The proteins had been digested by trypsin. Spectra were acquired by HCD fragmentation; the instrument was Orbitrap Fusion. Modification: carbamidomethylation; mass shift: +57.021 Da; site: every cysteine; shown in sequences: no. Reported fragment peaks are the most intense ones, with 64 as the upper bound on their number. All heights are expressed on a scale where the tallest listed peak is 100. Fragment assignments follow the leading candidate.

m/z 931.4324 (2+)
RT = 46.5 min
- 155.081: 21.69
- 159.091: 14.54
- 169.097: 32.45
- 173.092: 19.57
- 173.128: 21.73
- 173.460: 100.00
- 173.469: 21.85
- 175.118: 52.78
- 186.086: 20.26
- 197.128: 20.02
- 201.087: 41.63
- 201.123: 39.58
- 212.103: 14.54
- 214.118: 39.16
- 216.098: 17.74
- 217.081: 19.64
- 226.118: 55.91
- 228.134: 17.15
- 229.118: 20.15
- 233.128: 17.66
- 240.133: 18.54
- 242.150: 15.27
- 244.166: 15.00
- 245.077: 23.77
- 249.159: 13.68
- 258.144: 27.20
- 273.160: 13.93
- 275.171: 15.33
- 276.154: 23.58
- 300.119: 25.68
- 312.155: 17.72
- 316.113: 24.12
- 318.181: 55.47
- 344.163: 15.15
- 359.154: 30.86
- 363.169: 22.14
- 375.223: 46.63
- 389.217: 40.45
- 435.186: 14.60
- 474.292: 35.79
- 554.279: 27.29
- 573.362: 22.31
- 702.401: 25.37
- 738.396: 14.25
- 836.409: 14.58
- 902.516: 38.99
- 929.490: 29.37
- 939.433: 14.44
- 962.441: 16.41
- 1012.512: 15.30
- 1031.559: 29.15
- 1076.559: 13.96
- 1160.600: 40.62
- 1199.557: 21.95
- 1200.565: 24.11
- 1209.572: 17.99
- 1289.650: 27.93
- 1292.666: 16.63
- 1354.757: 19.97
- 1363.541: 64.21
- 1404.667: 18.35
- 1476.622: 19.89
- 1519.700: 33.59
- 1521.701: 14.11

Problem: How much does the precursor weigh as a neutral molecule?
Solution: Using (m/z − 1.00728) × 2, the mass is 1860.850 Da.

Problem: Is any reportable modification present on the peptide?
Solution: No modifications to list.

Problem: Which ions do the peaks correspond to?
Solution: y2 +EK at 276.15; y3 +V at 375.22; y4 +V at 474.29; y5 +V at 573.36; y6 +E at 702.40; y8 +SI at 902.52; y9 +E at 1031.56; y10 +E at 1160.60; y11 +E at 1289.65; y12 +D at 1404.67; y13 +D at 1519.70; b3 +AAA at 214.12; y2-18 at 258.14; internal AED at 316.11

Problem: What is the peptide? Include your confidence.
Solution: AAAEDDEEESIEVVVEK - confident

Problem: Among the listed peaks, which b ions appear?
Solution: b3.

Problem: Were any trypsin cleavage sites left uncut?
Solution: There are none.